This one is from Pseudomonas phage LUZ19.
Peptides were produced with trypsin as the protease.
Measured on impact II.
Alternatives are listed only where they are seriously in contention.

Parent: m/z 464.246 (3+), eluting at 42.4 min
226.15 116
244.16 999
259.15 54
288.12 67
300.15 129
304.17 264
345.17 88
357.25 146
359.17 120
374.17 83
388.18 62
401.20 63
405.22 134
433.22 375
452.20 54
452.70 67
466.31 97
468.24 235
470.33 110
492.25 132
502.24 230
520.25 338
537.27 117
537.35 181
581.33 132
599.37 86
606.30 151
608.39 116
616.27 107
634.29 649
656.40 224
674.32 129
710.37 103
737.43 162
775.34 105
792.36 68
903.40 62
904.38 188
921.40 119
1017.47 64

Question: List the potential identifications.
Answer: RFESNTGELIPK
How sure: 0.99

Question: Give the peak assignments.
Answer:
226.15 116 unknown
244.16 999 y2
259.15 54 unknown
288.12 67 internal TGE
300.15 129 unknown
304.17 264 b2
345.17 88 unknown
357.25 146 y3
359.17 120 b6-H2O 2+
374.17 83 unknown
388.18 62 unknown
401.20 63 internal TGEL
405.22 134 a3
433.22 375 b3
452.20 54 b8-H2O 2+
452.70 67 b8-NH3 2+
466.31 97 unknown
468.24 235 unknown
470.33 110 y4
492.25 132 a4
502.24 230 b4-H2O
520.25 338 b4
537.27 117 unknown
537.35 181 unknown
581.33 132 unknown
599.37 86 y5
606.30 151 a5
608.39 116 unknown
616.27 107 b5-H2O
634.29 649 b5
656.40 224 y6
674.32 129 unknown
710.37 103 unknown
737.43 162 unknown
775.34 105 b7-NH3
792.36 68 b7
903.40 62 b8-H2O
904.38 188 b8-NH3
921.40 119 b8
1017.47 64 b9-NH3

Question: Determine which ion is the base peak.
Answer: m/z 244.16 corresponds to y2, i.e. the last 2 residues (PK), charge 1+.

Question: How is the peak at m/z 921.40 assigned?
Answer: At m/z 921.40: b8, corresponding to the first 8 residues (RFESNTGE), charge 1+.

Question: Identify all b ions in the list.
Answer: b2, b3, b4, b5, b7 and b8.